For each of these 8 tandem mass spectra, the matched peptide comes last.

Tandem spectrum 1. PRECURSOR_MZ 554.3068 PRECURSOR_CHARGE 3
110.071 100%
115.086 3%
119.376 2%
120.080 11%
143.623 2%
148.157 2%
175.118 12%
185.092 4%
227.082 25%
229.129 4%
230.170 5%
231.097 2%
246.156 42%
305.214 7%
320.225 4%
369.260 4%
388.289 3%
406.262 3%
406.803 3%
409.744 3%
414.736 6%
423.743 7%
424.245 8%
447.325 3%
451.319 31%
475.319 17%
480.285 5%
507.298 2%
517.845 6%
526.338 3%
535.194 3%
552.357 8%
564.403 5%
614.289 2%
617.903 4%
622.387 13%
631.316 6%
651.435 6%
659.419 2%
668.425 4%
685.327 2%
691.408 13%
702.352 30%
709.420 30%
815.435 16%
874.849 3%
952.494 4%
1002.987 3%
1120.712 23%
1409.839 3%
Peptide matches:
#1 (tmtpro)-GLFSHLANVGDAR (prob. 99%)
Chemical formula: C67[13C]7H118N20[15N]2O21
Calculated mass: 1659.9017 Da
Precursor neutral mass: 1659.899 Da
Specificity: one end was not made by the enzyme
Ion assignments: 110.071 [imm. H], 120.080 [imm. F], 175.118 [y1], 229.129 [y2-NH3], 246.156 [y2], 305.214 [tag ion], 414.736 [b5-H2O++], 423.743 [b5++], 447.325 [a2], 475.319 [b2], 480.285 [b6++], 614.289 [y6-NH3], 622.387 [b3], 631.316 [y6], 685.327 [y7-NH3], 691.408 [b4-H2O], 702.352 [y7], 709.420 [b4], 815.435 [y8], 952.494 [y9]

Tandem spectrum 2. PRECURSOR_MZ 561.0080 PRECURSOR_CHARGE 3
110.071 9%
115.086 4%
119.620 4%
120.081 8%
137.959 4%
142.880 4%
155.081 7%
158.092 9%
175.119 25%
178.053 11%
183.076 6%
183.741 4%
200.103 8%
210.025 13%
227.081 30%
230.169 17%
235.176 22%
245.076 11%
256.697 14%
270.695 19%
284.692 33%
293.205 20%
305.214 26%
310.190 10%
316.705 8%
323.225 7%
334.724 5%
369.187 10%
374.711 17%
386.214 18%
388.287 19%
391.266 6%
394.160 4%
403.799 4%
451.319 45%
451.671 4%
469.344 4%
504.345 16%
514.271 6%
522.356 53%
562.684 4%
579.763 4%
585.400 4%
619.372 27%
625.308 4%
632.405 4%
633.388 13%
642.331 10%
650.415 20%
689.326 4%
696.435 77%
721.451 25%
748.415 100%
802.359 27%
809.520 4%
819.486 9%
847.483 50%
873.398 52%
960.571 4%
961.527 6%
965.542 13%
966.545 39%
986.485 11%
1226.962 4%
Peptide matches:
#1 K(tmtpro)AEDVIAQAK(tmtpro) (prob. 98%)
Chemical formula: C62[13C]14H131N15[15N]4O22
Calculated mass: 1680.0067 Da
Precursor neutral mass: 1680.002 Da
Ion assignments: 305.214 [tag ion], 374.711 [b4++], 451.319 [y1], 504.345 [b2], 522.356 [y2], 632.405 [y3-H2O], 633.388 [b3], 650.415 [y3], 721.451 [y4], 748.415 [b4], 819.486 [a5], 847.483 [b5], 960.571 [b6]

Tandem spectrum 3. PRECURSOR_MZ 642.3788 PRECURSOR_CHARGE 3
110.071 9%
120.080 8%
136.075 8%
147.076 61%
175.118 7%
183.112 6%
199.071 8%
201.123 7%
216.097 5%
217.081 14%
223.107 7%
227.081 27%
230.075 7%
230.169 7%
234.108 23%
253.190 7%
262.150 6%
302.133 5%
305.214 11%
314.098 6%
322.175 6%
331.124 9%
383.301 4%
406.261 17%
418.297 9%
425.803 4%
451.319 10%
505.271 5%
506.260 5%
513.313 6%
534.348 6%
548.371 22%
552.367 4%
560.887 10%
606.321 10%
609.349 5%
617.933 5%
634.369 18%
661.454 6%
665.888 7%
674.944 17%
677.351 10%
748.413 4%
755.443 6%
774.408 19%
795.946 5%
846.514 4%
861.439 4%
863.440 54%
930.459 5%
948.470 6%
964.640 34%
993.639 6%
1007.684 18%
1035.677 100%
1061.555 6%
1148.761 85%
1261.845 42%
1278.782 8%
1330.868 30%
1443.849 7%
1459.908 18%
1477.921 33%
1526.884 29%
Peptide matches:
#1 (tmtpro)-LK(tmtpro)NAILSEVDSQ (prob. 99%)
Chemical formula: C72[13C]14H147N17[15N]4O27
Calculated mass: 1924.1126 Da
Precursor neutral mass: 1924.115 Da
Specificity: one end was not made by the enzyme
Ion assignments: 147.076 [y1], 183.112 [internal LS-H2O], 201.123 [internal LS], 216.097 [y2-H2O], 217.081 [y2-NH3], 234.108 [y2], 302.133 [internal VDS], 305.214 [tag ion], 331.124 [y3-H2O], 418.297 [b1], 425.803 [b2++], 674.944 [b7++], 846.514 [b10++], 964.640 [b3], 1007.684 [a4], 1035.677 [b4], 1148.761 [b5], 1261.845 [b6], 1330.868 [b7-H2O], 1459.908 [b8-H2O], 1477.921 [b8]

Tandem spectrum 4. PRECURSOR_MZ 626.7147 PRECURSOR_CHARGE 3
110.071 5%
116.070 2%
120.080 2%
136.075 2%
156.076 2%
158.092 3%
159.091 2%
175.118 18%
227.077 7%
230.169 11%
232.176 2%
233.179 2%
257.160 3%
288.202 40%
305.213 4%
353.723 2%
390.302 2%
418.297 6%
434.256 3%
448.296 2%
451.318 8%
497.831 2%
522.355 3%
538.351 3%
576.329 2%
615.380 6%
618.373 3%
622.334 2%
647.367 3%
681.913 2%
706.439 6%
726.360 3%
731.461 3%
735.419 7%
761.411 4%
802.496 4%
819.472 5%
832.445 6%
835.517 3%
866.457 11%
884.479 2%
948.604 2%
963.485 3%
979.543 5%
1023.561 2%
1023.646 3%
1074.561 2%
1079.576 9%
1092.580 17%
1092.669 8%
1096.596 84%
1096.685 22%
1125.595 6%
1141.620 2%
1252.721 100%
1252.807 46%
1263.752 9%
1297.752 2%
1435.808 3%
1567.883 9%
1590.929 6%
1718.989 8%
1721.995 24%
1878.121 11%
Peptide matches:
#1 (tmtpro)-K(tmtpro)GTVGPDVIDIR (prob. 99%)
Chemical formula: C71[13C]14H146N18[15N]4O24
Calculated mass: 1877.1231 Da
Precursor neutral mass: 1877.122 Da
Specificity: one end was not made by the enzyme
Ion assignments: 158.092 [y1-NH3], 175.118 [y1], 288.202 [y2], 305.213 [tag ion], 448.296 [b3++], 497.831 [b4++], 615.380 [y5], 681.913 [b8++], 884.479 [y8], 1141.620 [y11], 1263.752 [b7], 1590.929 [b10], 1878.121 [parent]

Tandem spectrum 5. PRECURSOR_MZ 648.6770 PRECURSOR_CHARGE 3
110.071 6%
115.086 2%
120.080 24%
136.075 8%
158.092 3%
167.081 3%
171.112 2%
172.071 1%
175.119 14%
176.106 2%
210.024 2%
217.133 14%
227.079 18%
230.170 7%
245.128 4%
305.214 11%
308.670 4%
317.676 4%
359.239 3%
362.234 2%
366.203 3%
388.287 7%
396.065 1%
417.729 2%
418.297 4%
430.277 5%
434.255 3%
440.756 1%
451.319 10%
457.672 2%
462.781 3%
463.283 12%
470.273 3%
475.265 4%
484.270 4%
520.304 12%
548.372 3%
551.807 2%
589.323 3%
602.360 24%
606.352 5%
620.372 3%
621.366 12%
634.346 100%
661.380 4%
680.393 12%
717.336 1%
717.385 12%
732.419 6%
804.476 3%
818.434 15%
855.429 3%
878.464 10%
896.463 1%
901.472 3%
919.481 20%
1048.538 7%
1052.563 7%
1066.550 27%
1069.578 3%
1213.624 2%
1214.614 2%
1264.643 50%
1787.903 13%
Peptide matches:
#1 (tmtpro)-GTGNPFFTTDTAAALR (prob. 99%)
Chemical formula: C80[13C]7H135N21[15N]2O27
Calculated mass: 1943.0073 Da
Precursor neutral mass: 1943.009 Da
Specificity: one end was not made by the enzyme
Ion assignments: 120.080 [imm. F], 158.092 [y1-NH3], 172.071 [internal GN], 175.119 [y1], 217.133 [internal PF-CO], 245.128 [internal PF], 305.214 [tag ion], 359.239 [y3], 362.234 [b1], 430.277 [y4], 463.283 [b2], 520.304 [b3], 602.360 [y6], 606.352 [a4], 634.346 [b4], 717.385 [y7], 818.434 [y8], 878.464 [b6], 901.472 [y9-H2O], 919.481 [y9], 1048.538 [y10-H2O], 1066.550 [y10], 1213.624 [y11]

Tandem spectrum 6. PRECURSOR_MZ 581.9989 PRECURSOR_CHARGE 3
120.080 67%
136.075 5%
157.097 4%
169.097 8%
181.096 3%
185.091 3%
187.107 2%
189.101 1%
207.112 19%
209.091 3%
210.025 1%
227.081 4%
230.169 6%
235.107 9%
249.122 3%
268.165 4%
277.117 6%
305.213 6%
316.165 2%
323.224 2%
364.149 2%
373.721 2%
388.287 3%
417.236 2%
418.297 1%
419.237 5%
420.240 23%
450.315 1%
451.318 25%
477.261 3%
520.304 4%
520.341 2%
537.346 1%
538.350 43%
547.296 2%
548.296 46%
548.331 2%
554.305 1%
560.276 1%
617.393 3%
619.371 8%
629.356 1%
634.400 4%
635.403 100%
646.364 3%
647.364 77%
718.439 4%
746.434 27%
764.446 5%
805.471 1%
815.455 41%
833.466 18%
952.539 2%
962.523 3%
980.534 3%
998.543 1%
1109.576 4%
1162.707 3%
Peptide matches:
#1 (tmtpro)-N(deam)GAVVSFEPSK(tmtpro) (prob. 99%)
Chemical formula: C66[13C]14H128N14[15N]4O24
Calculated mass: 1742.9700 Da
Precursor neutral mass: 1742.975 Da
Ion assignments: 120.080 [imm. F], 157.097 [internal PS-CO], 169.097 [internal VS-H2O], 185.091 [internal PS], 187.107 [internal VS], 207.112 [internal SF-CO], 235.107 [internal SF], 249.122 [internal FE-CO], 277.117 [internal FE], 305.213 [tag ion], 364.149 [internal SFE], 373.721 [y4-H2O++], 420.240 [b1], 451.318 [y1], 477.261 [b2], 520.304 [a3], 520.341 [y2-H2O], 538.350 [y2], 548.296 [b3], 617.393 [y3-H2O], 619.371 [a4], 629.356 [b4-H2O], 635.403 [y3], 647.364 [b4], 718.439 [a5], 746.434 [b5], 764.446 [y4], 805.471 [a6], 815.455 [b6-H2O], 833.466 [b6], 952.539 [a7], 962.523 [b7-H2O], 980.534 [b7], 998.543 [y6], 1109.576 [b8]

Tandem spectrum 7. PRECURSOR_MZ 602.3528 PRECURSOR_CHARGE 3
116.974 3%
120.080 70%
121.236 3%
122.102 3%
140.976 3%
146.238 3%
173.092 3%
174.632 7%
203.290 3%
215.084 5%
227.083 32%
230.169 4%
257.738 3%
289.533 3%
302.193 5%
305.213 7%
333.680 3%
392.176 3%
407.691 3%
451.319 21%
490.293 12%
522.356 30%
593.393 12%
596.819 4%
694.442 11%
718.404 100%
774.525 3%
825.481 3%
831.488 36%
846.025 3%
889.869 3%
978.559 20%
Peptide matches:
#1 (tmtpro)-GQLDIFMTAAK(tmtpro) with an M+2 precursor (prob. 99%)
Chemical formula: C69[13C]14H137N15[15N]4O22S
Calculated mass: 1802.0257 Da
Precursor neutral mass: 1804.037 Da (M+2 peak)
Ion assignments: 120.080 [imm. F], 173.092 [internal TA], 305.213 [tag ion], 451.319 [y1], 490.293 [b2], 522.356 [y2], 593.393 [y3], 694.442 [y4], 718.404 [b4], 825.481 [y5], 831.488 [b5], 978.559 [b6]

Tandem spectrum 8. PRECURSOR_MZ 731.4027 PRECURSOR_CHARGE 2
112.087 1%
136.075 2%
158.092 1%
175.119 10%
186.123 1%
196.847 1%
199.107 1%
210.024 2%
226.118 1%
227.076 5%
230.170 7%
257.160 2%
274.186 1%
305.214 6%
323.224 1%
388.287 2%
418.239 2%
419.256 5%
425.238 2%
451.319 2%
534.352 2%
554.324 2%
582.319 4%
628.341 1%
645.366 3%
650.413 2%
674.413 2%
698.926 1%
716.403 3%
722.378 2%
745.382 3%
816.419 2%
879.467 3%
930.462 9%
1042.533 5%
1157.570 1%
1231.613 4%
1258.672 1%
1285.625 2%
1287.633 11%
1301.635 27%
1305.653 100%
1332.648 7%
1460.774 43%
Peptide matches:
#1 (tmtpro)-NYYAGGIGSVR with an M+1 precursor (prob. 90%)
Chemical formula: C59[13C]7H102N16[15N]2O19
Calculated mass: 1459.7744 Da
Precursor neutral mass: 1460.791 Da (M+1 peak)
Ion assignments: 112.087 [imm. R-NH3], 136.075 [imm. Y], 158.092 [y1-NH3], 175.119 [y1], 257.160 [y2-NH3], 274.186 [y2], 305.214 [tag ion], 418.239 [y4], 419.256 [b1], 554.324 [a2], 582.319 [b2], 628.341 [y7-NH3], 645.366 [y7], 716.403 [y8], 722.378 [parent-NH3++], 745.382 [b3], 816.419 [b4], 879.467 [y9], 930.462 [b6], 1042.533 [y10], 1460.774 [parent]

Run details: The proteins underwent trypsin digestion. These spectra were measured on Orbitrap Exploris 480. Fragments with a clear isotope pattern were recalculated as singly charged ions.